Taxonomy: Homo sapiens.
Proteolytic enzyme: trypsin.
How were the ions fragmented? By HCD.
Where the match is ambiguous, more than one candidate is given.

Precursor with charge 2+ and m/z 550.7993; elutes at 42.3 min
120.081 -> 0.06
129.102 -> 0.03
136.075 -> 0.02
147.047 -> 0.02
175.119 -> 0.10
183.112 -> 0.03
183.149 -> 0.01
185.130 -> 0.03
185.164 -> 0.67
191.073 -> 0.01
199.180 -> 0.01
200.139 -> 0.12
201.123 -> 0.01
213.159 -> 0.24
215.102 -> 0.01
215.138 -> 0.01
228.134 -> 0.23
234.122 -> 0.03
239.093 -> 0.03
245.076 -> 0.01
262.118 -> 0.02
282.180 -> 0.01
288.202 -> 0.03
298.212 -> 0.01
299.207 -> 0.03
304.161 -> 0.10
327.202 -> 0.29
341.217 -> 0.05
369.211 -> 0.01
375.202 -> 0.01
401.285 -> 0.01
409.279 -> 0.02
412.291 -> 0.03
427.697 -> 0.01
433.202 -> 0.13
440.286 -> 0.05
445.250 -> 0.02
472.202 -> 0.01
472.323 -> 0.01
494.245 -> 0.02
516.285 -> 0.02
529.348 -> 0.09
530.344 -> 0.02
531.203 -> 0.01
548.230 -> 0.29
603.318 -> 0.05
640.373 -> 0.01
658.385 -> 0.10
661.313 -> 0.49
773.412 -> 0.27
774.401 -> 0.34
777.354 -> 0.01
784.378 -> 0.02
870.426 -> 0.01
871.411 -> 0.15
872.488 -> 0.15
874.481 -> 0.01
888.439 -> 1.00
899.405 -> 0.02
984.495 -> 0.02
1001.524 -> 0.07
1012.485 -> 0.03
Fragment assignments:
  175.119 y1+ +R
  304.161 y2+ +E
  433.202 y3+ +E
  548.230 y4+ +D
  661.313 y5+ +I
  774.401 y6+ +L
  888.439 y7+ +N
  1001.524 y8+ +I
  213.159 b2+ +VI
  327.202 b3+ +N
  440.286 b4+ +L
  531.203 y4-NH3+
  870.426 y7-H2O+
  871.411 y7-NH3+
  984.495 y8-NH3+
  185.164 a2+
  299.207 a3+
  412.291 a4+
  200.139 internal-IN-CO
  228.134 internal-IN
  245.076 internal-DE
  341.217 internal-INL
Sequence: VINLIDEER
Conf.: high
Modifications: none
Error: -3.0 ppm
Bonds covered: 8 of 8
Source protein: Thioredoxin domain-containing protein 3 (NME8, Q8N427)
Residues: 110-118
Observed mass: 1099.584 Da
Residues whose order the peaks leave open: none